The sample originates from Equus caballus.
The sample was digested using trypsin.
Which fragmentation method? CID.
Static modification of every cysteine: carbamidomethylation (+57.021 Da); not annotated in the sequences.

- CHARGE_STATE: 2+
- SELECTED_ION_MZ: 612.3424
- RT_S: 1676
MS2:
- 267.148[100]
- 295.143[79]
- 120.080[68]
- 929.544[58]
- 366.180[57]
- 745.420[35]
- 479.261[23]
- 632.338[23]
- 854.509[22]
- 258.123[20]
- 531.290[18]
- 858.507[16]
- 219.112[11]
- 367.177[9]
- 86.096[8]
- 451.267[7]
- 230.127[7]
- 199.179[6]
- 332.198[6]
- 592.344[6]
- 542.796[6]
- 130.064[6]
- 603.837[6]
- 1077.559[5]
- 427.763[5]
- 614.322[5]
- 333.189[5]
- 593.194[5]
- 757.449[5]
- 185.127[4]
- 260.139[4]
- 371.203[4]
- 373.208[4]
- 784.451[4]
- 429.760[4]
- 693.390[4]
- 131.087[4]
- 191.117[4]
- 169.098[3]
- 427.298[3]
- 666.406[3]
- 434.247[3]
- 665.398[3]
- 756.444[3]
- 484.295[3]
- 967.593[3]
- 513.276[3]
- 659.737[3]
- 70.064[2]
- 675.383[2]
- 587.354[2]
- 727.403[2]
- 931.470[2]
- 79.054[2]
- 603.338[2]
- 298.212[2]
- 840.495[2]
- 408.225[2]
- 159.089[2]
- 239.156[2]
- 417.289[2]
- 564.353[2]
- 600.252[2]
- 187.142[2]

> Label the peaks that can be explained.
333.189 y2 +WK; 434.247 y3 +T; 531.290 y4 +P; 632.338 y5 +T; 745.420 y6 +L; 858.507 y7 +L; 429.760 y7(2+); 929.544 y8 +A; 295.143 b2 +FF; 366.180 b3 +A; 479.261 b4 +L; 592.344 b5 +L; 693.390 b6 +T; 1077.559 b9 +PTW; 513.276 y4-H2O; 614.322 y5-H2O; 727.403 y6-H2O; 840.495 y7-H2O; 675.383 b6-H2O; 267.148 a2; 451.267 a4; 564.353 a5; 665.398 a6; 603.338 parent-H2O(2+); 603.837 parent-NH3(2+); 185.127 int. AL; 191.117 int. FA-CO; 219.112 int. FA; 298.212 int. ALL; 332.198 int. FAL; 70.064 immonium P; 86.096 immonium L/I; 120.080 immonium F

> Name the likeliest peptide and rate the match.
FFALLTPTWK [confident]

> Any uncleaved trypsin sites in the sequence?
Zero.

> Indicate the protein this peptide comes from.
Acrosin-binding protein (ACRBP, A0A9L0R2I4), residues 117 to 126.

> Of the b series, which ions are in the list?
b2, b3, b4, b5, b6 and b9.

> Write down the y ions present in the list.
y2, y3, y4, y5, y6, y7 and y8.